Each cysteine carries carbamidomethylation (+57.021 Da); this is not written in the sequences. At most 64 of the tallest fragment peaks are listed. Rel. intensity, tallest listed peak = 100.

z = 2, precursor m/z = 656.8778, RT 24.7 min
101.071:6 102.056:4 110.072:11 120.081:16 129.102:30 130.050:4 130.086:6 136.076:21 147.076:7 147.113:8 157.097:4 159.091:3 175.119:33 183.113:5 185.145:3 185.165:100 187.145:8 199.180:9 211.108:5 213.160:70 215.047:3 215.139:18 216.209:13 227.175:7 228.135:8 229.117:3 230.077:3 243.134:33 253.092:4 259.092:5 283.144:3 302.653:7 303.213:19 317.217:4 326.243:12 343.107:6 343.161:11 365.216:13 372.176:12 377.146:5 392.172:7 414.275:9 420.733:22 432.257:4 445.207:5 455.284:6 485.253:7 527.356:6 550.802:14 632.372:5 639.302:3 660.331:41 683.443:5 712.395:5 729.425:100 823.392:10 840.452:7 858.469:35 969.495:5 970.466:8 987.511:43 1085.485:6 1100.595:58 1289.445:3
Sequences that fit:
- VILEEPSLEKR | confident, 99%
Modified residues: none | Molecular formula: C58H101N15O19 | Error: +0.9 ppm | Bond coverage: 8 of 10 | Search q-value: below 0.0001 | Protein match: Fimbrin (EmuJ_000786800, A0A068Y664) | Taxon: Echinococcus multilocularis | Measured neutral mass: 1311.741 Da | Order not fixed by the main ion series: V1-I2, S7-L8
Annotated peaks:
102.056: imm E
175.119: y1
185.165: a2
199.180: IL-CO internal
213.160: b2
215.139: LE-CO internal
227.175: IL internal
243.134: LE internal
259.092: EE internal
303.213: y2
326.243: b3
365.216: y6²⁺
372.176: LEE internal
420.733: y7-H2O²⁺
432.257: y3
455.284: b4
485.253: y8-H2O²⁺
550.802: y9²⁺
632.372: y5
712.395: y6-NH3
729.425: y6
840.452: y7-H2O
858.469: y7
969.495: y8-H2O
987.511: y8
1100.595: y9

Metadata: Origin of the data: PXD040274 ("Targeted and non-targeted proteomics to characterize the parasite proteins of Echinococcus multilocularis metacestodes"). The sample material stems from Echinococcus multilocularis. Sample details: material: metacestode vesicle tissue; method: nanoLC C18, Q Exactive, data-dependent label-free. The sample was digested using trypsin. Dissociation method: HCD.